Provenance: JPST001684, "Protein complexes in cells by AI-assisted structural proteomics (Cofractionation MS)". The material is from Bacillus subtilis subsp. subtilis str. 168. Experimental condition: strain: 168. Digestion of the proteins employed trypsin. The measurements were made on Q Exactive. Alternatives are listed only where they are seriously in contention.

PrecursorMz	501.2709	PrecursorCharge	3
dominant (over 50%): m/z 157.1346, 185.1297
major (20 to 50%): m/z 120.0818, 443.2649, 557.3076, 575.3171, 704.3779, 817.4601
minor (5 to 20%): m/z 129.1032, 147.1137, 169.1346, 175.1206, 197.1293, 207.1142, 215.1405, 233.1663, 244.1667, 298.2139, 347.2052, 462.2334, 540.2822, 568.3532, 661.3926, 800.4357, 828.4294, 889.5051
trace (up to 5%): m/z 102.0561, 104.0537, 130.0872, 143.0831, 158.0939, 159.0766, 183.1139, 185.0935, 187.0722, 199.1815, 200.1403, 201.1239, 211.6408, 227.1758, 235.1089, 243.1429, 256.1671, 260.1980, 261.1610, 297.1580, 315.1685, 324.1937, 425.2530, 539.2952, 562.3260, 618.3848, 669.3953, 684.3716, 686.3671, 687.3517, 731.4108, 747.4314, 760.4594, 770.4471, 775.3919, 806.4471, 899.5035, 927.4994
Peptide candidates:
  ERVIGQ[Deamidated]SGVLDTAR (very likely)
Chemical formula: C62H108N20O23 | Theoretical neutral mass: 1500.7896 Da | Intensity explained: 19% | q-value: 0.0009 | Protein match: Malate dehydrogenase (mdh, P49814) | Residues: 143-156 | Measured neutral mass: 1500.791 Da | Stretches of unproven order: E1-Q6, T12-A13
Annotated peaks: a1 (102.0561); y1-NH3 (158.0939); y1 (175.1206); y3 (347.2052); y4 (462.2334); y5-H2O (557.3076); y5 (575.3171); b6 (684.3716); y7 (731.4108); y8-H2O (800.4357); b8 (828.4294); a9 (899.5035); b9 (927.4994)